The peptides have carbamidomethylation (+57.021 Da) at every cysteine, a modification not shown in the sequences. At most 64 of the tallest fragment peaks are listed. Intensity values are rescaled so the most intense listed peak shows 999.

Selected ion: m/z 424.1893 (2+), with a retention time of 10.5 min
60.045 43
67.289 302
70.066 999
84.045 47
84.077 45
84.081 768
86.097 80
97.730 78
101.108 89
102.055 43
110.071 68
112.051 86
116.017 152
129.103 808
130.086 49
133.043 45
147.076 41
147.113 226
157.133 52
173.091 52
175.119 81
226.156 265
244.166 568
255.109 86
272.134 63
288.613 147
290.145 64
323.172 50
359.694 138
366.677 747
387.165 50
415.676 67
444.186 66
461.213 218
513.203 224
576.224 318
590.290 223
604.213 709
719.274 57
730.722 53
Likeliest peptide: DRDGCPK (99%)
Modifications: only the fixed ones; Formula: C32H54N12O13S; Calculated mass: 846.3654 Da; Precursor mass error: -1.6 ppm; Explained intensity: 70%; Bonds covered: 6 of 6; Residues the ladder does not order: none
Fragment annotation: 70.07: imm P, 129.10: y1-H2O, 84.08: imm K-NH3, 366.68: y6++, 604.21: b5, 244.17: y2, 226.16: y2-H2O, 147.11: y1, 461.21: y4, 101.11: imm K, 255.11: b2-NH3, 415.68: precursor-NH3++, 444.19: b4, 272.13: b2, 387.17: b3, 130.09: y1-NH3, 133.04: imm C(cam)

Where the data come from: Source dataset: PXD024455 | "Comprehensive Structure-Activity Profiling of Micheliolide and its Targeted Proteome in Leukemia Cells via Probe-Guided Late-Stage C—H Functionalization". The sample was taken from Homo sapiens. Sample details: strain: M9-ENL1; material: cell lysate; extract: neutravidin pull-down with biotinylated micheliolide probe. Digestion was done with trypsin. Acquisition: HCD on Q Exactive Plus.